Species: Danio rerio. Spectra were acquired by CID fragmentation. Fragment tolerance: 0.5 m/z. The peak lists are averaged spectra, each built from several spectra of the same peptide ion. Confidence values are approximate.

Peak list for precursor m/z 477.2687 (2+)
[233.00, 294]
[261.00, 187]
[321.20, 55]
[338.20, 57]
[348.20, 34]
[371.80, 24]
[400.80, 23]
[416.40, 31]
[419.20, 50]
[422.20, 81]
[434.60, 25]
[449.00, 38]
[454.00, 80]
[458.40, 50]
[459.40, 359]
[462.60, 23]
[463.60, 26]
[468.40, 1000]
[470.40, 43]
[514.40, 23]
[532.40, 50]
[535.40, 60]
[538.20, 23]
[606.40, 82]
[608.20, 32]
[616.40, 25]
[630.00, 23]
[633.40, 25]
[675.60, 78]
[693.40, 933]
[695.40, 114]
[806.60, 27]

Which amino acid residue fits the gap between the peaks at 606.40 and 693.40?
The residue matching the gap of 87.00 is serine (S), residue mass 87.03.

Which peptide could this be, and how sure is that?
FLSALTSSK (99%)

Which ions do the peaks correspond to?
233.00 (a2), 261.00 (b2), 321.20 (y3), 348.20 (b3), 419.20 (b4), 422.20 (y4), 468.40 (parent-H2O²⁺), 514.40 (b5-H2O), 532.40 (b5), 535.40 (y5), 606.40 (y6), 633.40 (b6), 693.40 (y7), 806.60 (y8)

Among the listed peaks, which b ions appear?
b2, b3, b4, b5 and b6.

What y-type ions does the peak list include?
y3, y4, y5, y6, y7 and y8.